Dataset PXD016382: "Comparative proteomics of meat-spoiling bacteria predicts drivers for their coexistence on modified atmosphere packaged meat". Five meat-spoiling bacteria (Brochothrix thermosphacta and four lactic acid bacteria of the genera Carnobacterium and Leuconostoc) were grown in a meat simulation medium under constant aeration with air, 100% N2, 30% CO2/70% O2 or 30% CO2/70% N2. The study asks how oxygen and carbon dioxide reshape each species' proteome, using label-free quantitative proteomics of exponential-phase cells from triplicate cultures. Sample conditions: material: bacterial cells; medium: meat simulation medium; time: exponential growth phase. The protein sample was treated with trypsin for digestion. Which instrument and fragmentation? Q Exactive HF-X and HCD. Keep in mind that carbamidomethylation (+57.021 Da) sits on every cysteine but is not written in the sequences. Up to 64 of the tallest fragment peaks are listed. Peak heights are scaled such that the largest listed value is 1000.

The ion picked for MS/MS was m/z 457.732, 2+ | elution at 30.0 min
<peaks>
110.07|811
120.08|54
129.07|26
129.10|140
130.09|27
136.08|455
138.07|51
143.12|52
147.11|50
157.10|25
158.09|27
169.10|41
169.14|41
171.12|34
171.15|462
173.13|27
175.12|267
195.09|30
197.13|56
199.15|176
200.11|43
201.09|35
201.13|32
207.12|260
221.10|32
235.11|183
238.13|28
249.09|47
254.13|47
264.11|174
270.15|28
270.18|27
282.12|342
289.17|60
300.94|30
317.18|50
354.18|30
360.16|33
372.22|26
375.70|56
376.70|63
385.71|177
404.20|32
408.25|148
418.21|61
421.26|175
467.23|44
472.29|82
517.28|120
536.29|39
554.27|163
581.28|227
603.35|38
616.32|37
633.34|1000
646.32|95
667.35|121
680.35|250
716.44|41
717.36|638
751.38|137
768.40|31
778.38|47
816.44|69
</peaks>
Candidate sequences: {"YAVYENR": "90%"}
Chemical formula: C41H59N11O13; Source protein: Phage portal protein (CNY62_02475, A0A291BW59); Protein's organism: Brochothrix thermosphacta
Assignments: 136.08 (immonium Y), 175.12 (y(1)), 207.12 (a(2)), 680.35 (y(5)), 581.28 (y(4)), 235.11 (b(2)), 751.38 (y(6)), 418.21 (y(3)), 289.17 (y(2)), 158.09 (y(1)-NH3)